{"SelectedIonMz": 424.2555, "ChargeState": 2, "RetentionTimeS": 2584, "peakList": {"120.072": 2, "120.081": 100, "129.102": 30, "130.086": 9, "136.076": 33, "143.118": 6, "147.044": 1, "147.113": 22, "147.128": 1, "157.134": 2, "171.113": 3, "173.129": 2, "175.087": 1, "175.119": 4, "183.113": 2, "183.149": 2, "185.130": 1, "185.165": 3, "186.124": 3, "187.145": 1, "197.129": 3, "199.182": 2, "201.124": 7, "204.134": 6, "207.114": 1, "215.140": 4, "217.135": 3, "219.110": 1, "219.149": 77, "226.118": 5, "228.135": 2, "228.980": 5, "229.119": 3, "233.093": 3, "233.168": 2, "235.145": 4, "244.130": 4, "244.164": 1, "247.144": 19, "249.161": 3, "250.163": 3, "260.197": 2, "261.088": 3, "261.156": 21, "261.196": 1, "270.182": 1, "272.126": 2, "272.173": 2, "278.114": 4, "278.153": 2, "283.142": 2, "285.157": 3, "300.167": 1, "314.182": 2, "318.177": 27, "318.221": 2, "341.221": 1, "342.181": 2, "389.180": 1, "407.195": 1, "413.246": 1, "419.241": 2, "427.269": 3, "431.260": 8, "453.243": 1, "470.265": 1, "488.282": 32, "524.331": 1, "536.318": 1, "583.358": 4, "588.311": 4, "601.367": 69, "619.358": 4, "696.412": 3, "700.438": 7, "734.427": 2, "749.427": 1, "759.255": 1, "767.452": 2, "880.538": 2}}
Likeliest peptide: FVLGIGGGK, probability 0.99
Modifications: none; Elemental formula: C40H66N10O10; Theoretical neutral mass: 846.4963 Da; Precursor neutral mass: 846.496 Da; Residues the ladder does not order: none
Matched peaks: 120.08 is immonium F, 129.10 is y(1)-H2O, 130.09 is y(1)-NH3, 143.12 is int LG-CO, 147.11 is y(1), 171.11 is int LG, 186.12 is y(2)-H2O, 204.13 is y(2), 219.15 is a(2), 228.14 is int GIG, 244.13 is y(3)-NH3, 247.14 is b(2), 261.16 is y(3), 270.18 is int VLG, 285.16 is int GIGG, 300.17 is y(4)-H2O, 318.18 is y(4), 341.22 is int LGIG, 431.26 is y(5), 488.28 is y(6), 601.37 is y(7), 700.44 is y(8)

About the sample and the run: Conditions of this sample: organism: Metallosphaera javensis and Candidatus Micrarchaeota ARM-1; material: whole cells; treatment: co-culture with symbiont ARM-1. The digestion used trypsin. MS2 spectra: HCD, acquired on Orbitrap Exploris 480.